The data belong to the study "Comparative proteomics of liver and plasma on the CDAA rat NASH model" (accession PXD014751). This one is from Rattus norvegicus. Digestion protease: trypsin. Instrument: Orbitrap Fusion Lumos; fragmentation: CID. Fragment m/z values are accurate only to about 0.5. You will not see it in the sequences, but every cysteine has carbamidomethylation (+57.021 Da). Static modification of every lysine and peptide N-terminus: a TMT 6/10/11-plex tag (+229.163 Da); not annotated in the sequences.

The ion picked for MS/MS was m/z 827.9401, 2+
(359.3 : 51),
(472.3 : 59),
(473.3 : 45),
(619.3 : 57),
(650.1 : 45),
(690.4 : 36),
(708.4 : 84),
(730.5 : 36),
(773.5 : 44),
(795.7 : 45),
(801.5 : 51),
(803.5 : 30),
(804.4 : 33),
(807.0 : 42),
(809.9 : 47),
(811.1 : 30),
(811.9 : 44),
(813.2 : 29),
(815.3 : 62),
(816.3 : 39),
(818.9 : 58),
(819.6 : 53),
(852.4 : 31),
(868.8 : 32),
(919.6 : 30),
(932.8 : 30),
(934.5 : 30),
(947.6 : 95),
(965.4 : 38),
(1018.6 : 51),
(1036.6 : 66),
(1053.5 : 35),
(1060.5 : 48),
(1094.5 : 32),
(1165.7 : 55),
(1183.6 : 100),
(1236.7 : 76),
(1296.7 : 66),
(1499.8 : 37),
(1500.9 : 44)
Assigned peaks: 708.4 y6+; 965.4 y8+ +QE; 1036.6 y9+ +A; 1183.6 y10+ +F; 1296.7 y11+ +I; 359.3 b1+ +E; 472.3 b2+ +I; 690.4 b4+ +FA; 947.6 b6+ +QE; 1018.6 b7+ +A; 1165.7 b8+ +F; 1236.7 b9+ +A; 801.5 b5-NH3+; 919.6 a6+; 619.3 b3+ or y5-H2O+; 818.9 prec-H2O++
Rank 1: EIFAQEAFAPFR 99%
Theoretical neutral mass: 1653.8718 Da; Matched intensity: 51%; Cleavages seen: 8 of 11; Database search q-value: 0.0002